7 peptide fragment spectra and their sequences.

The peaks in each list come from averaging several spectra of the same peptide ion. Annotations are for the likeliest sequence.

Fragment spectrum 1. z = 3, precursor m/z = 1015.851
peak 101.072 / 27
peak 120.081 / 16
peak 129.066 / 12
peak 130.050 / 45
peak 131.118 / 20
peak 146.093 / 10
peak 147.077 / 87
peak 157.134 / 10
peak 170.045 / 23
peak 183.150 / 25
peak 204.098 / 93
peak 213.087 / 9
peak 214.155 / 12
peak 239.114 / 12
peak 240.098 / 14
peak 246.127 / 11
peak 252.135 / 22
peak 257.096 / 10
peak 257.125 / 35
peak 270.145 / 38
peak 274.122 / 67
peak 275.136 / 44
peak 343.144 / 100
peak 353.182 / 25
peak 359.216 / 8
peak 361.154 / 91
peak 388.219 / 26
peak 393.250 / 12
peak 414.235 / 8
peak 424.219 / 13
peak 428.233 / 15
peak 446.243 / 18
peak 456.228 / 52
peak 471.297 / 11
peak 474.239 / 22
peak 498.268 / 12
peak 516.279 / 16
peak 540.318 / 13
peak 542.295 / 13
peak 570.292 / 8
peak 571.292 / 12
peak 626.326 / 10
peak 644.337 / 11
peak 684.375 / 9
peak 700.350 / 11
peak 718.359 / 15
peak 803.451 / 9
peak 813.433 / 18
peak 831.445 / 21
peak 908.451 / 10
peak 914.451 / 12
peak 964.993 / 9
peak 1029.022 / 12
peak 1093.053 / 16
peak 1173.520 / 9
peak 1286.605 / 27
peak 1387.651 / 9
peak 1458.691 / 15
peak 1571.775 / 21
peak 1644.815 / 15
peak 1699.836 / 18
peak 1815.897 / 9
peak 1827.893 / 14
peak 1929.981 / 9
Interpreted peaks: 147.077 is y1 +Q | 204.098 is y2 +G | 275.136 is y3 +A | 388.219 is y4 +L | 516.279 is y5 +Q | 644.337 is y6 +Q | 274.122 is b2 +IC[+57.0215] | 361.154 is b3 +S | 474.239 is b4 +L | 571.292 is b5 +P | 684.375 is b6 +L | 831.445 is b7 +F | 129.066 is y1-H2O | 130.050 is y1-NH3 | 257.125 is y3-H2O | 343.144 is b3-H2O | 456.228 is b4-H2O | 813.433 is b7-H2O | 246.127 is a2 | 446.243 is a4 | 803.451 is a7 | 213.087 is int. PD | 414.235 is int. TALQ | 471.297 is int. LPLF | 570.292 is int. PLFPD | 101.072 is imm(Q) | 120.081 is imm(F)
Call: IC[+57.0215]SLPLFPDMTTADADRVITALQQLAGQ [probable]

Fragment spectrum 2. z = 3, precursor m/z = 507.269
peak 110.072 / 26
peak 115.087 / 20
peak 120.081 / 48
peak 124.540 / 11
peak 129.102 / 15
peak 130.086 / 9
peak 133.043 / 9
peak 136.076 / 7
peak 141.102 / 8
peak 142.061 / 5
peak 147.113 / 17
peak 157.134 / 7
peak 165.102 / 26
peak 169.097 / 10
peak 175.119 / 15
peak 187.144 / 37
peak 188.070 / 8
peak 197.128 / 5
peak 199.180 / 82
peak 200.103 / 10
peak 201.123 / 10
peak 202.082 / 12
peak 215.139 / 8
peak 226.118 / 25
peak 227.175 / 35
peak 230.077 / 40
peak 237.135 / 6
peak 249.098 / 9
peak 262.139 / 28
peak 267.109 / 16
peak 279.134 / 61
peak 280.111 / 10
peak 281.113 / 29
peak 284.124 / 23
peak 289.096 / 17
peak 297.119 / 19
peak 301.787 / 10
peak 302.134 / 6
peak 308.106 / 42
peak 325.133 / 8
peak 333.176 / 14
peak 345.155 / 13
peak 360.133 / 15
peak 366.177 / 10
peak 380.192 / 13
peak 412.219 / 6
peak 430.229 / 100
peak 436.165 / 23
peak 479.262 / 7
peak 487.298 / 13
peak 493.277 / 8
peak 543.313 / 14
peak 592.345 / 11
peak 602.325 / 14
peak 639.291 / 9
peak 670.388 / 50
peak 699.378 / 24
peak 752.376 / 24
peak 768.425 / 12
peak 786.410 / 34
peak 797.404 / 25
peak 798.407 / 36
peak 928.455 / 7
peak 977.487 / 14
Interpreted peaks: 147.113 is y1 +K | 262.139 is y2 +D | 333.176 is y3 +A | 430.229 is y4 +P | 543.313 is y5 +I | 768.425 is y7 +PQ | 928.455 is y8 +C[+57.0215] | 227.175 is b2 +IL | 493.277 is b4 +EH | 592.345 is b5 +V | 752.376 is b6 +C[+57.0215] | 977.487 is b8 +PQ | 129.102 is y1-H2O | 130.086 is y1-NH3 | 412.219 is y4-H2O | 199.180 is a2 | 284.124 is int. PAD | 366.177 is int. EHV | 380.192 is int. LEH | 479.262 is int. LEHV | 110.072 is imm(H) | 133.043 is imm(C(cam))
Call: ILEHVC[+57.0215]PQIPADK [secure]

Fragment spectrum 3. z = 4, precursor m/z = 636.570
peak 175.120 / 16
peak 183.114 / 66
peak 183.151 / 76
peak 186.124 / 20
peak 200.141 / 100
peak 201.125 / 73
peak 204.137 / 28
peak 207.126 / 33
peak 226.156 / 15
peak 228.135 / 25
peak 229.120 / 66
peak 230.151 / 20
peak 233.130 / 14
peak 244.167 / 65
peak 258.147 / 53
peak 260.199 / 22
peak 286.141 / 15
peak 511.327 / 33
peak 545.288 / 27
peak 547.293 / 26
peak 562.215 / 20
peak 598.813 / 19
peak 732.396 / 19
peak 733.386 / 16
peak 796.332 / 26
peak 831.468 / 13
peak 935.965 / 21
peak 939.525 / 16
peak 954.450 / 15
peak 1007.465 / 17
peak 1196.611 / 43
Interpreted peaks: 244.167 is y2 +PK | 511.327 is y5 +PVA | 939.525 is y9 | 1196.611 is y11 +PC[+57.0215] | 598.813 is y11++ | 935.965 is y17++ | 229.120 is b2 +ID | 226.156 is y2-H2O | 201.125 is a2 | 562.215 is int. PYGED
Call: IDPIPHPYGEDLPC[+57.0215]ADNKPVAPK [probable]

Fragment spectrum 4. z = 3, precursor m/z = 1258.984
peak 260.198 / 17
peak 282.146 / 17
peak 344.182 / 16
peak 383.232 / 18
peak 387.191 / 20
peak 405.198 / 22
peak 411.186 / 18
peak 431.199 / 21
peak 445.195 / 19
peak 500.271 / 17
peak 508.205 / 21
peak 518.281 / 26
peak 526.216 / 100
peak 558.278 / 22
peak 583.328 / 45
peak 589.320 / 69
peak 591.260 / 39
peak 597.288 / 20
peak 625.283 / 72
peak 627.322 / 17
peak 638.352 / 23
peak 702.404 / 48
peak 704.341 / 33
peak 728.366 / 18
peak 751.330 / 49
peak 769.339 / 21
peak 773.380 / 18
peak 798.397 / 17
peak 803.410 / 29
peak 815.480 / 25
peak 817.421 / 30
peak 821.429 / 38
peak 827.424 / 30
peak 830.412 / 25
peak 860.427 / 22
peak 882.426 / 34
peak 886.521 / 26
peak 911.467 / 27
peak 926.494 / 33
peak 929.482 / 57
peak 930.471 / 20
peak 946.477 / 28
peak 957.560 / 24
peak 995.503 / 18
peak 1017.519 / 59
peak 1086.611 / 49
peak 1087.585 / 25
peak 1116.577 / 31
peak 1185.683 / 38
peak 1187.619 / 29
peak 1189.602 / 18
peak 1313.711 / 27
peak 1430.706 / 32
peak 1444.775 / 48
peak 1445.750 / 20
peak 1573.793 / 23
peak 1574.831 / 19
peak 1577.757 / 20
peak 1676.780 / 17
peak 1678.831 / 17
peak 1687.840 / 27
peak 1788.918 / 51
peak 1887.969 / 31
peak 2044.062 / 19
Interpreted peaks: 260.198 is y2 +IK | 518.281 is y4 +EE | 589.320 is y5 +A | 702.404 is y6 +I | 815.480 is y7 +I | 886.521 is y8 +A | 957.560 is y9 +A | 1086.611 is y10 +E | 1185.683 is y11 +V | 1313.711 is y12 +Q | 1444.775 is y13 +M | 1573.793 is y14 +E | 1687.840 is y15 +N | 2044.062 is y19 | 431.199 is b4 | 773.380 is b7 +LTQ | 830.412 is b8 +G | 929.482 is b9 +V | 1788.918 is b17 | 1887.969 is b18 +V | 500.271 is y4-H2O | 627.322 is b6-H2O | 911.467 is b9-H2O | 591.260 is int. PSFMQ | 930.471 is b9 isotope
Call: IDMALTQGVPSFMQVLGVVTNEMQVEAAIIAEEIK [secure]

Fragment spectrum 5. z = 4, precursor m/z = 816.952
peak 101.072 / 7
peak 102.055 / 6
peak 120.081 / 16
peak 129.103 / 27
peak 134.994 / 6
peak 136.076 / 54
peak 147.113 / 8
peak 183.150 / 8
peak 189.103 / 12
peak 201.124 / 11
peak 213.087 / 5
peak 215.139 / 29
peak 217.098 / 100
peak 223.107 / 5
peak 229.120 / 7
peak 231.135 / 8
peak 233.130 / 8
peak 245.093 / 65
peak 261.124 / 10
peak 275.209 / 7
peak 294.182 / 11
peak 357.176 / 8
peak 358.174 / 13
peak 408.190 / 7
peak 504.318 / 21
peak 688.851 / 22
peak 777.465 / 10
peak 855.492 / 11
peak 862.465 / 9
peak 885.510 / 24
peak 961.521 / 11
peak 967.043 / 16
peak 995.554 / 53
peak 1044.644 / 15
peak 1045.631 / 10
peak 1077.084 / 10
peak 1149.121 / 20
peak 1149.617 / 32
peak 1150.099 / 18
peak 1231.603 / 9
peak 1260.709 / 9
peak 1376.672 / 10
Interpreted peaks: 147.113 is y1 +K | 294.182 is y2 +F | 504.318 is y4 +PL | 862.465 is y7 +EQT | 885.510 is y15++ | 967.043 is y16++ +Y | 995.554 is y17++ +G | 1077.084 is y18++ +Y | 1149.121 is y20++ +GS | 855.492 is b8 | 129.103 is y1-H2O | 215.139 is a2 | 201.124 is int. VE-CO | 229.120 is int. VE | 357.176 is int. VEQ | 101.072 is imm(Q) | 102.055 is imm(E) | 120.081 is imm(F) | 136.076 is imm(Y) | 1149.617 is y20++ isotope | 1150.099 is y20++ 2nd isotope
Call: IEGTLKNVLGSYGYSEIRLPIVEQTPLFK [probable]

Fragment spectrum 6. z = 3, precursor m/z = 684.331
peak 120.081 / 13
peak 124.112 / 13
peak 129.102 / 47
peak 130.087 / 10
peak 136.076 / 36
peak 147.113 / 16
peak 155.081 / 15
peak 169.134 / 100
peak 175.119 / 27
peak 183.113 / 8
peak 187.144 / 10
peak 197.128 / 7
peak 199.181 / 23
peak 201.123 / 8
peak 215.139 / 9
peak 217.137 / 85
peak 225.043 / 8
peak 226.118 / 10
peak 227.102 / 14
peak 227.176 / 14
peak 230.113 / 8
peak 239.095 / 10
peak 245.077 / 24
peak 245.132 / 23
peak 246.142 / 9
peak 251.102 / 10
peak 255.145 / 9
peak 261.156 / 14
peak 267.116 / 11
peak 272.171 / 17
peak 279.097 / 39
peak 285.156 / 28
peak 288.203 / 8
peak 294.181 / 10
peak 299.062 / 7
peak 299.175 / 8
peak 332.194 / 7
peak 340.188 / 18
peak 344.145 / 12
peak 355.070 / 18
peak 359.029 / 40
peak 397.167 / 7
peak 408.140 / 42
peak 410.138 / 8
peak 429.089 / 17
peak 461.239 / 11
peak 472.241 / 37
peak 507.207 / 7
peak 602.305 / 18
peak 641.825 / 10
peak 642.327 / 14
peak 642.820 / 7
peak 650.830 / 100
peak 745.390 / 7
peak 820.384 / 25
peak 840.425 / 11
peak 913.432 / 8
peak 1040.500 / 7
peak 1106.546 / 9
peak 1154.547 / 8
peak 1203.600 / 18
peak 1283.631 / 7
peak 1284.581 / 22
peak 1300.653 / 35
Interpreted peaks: 147.113 is y1 +K | 261.156 is y2 +N | 332.194 is y3 +A | 461.239 is y4 +E | 820.384 is y7 +PFD | 1106.546 is y10 +GTK | 1203.600 is y11 +P | 602.305 is y11++ | 1300.653 is y12 +P | 650.830 is y12++ | 245.132 is b2 +IM | 129.102 is y1-H2O | 130.087 is y1-NH3 | 1283.631 is y12-NH3 | 641.825 is y12-H2O++ | 217.137 is a2 | 294.181 is int. VPP | 344.145 is int. DEV | 408.140 is int. YDE | 410.138 is int. MYD | 507.207 is int. YDEV | 120.081 is imm(F) | 136.076 is imm(Y) | 642.327 is y12-H2O++ isotope | 642.820 is y12-H2O++ 2nd isotope
Call: IMYDEVPPGTKPFDEANK [secure]

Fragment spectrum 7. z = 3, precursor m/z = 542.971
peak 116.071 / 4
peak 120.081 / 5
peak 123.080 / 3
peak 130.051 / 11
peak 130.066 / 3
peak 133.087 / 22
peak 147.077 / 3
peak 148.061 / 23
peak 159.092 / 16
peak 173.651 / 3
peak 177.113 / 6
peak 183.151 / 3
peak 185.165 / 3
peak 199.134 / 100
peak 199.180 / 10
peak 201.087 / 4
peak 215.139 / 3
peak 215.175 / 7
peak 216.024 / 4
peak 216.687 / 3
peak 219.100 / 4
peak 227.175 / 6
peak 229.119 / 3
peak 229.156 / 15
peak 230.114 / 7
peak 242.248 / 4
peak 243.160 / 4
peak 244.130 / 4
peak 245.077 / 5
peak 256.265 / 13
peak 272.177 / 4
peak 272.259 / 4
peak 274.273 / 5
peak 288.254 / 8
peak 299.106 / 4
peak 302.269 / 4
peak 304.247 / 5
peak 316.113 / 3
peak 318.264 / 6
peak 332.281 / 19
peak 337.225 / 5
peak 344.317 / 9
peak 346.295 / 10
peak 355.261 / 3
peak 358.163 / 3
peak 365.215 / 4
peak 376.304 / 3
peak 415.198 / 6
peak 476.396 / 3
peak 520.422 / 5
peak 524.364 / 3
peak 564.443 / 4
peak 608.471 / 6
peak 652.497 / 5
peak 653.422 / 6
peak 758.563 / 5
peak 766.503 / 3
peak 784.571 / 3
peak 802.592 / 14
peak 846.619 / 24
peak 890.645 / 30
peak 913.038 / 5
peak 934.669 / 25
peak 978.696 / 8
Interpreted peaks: 148.061 is y1 +E | 219.100 is y2 +A | 227.175 is b2 +IL | 653.422 is b6 | 766.503 is b7 +L | 130.051 is y1-H2O | 201.087 is y2-H2O | 199.180 is a2 | 159.092 is imm(W)
Call: ILEAILLVWLDEAE [probable]

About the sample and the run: Origin (species): Escherichia coli. Tandem mass spectra were obtained by HCD.